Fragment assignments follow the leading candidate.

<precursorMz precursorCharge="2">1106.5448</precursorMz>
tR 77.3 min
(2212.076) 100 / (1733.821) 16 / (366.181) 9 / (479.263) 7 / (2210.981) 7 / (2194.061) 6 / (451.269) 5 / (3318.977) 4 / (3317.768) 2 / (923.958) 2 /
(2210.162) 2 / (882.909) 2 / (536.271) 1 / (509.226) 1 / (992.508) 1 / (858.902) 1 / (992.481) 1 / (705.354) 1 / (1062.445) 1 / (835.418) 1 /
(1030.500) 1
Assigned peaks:
b3	366.181
a4	451.269
b4	479.263
y4	536.271
b6	705.354
y15-NH3 2+	858.902
y16 2+	923.958
b9	992.481
y8	992.508
y15	1733.821
precursor	2212.076
Proposed peptides: {"FFALPETGEIDQQTVEIM[Oxidation]K": "high, 90%"}
Mods: oxidation on M18
Calculated mass: 2211.0769 Da
Precursor mass error: -0.9 ppm
Cleavages seen: 6 of 18
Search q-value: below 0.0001
From protein: 72 kDa type IV collagenase (LOC113106043, A0A6P6PP30)
Neutral mass: 2211.075 Da

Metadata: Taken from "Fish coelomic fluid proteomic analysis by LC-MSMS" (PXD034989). The digesting enzyme was trypsin. Measurements were performed with timsTOF Pro as the instrument.